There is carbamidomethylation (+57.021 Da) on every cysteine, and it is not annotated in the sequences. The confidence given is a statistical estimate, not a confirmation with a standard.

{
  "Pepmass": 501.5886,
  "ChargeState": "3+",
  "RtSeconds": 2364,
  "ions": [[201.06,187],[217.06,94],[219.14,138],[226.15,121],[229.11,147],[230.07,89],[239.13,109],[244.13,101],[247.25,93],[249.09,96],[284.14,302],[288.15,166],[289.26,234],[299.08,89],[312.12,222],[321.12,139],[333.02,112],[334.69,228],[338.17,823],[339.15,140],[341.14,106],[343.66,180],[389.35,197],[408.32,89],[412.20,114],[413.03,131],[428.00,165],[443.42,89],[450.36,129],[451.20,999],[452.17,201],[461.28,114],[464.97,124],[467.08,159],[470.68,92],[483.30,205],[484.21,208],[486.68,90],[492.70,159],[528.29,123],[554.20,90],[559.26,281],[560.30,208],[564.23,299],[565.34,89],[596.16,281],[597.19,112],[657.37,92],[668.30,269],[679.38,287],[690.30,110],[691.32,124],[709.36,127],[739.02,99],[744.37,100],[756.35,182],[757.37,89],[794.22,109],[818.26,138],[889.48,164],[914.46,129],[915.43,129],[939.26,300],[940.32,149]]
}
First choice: VTHEELDDLLYR
Match confidence: secure, 99%
Modifications: none | Monoisotopic mass: 1501.7413 Da | Mass error: +1.8 ppm | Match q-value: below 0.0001 | Protein match: Polyketide synthase PksM (pksM, P40872) | Protein positions: 1791-1802 | Residues whose order the peaks leave open: V1-T2, H3-E4, L10-R12
Interpreted peaks:
451.20  y3
564.23  y4
679.38  y5
794.22  y6
201.06  b2
467.08  b4
596.16  b5
709.36  b6
939.26  b8
338.17  y2 or b3
452.17  y3 isotope
565.34  y4 isotope
597.19  b5 isotope
940.32  b8 isotope

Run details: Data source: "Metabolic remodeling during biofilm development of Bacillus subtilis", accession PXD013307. The specimen is from Bacillus subtilis subsp. subtilis NCIB 3610 = ATCC 6051 = DSM 10. Sample conditions: strain: NCIB 3610; material: pellicle biofilm cells; time: 32 h. Proteins were subjected to digestion with trypsin. Fragmented by HCD. The fragment scans are low resolution (about ±0.5 m/z).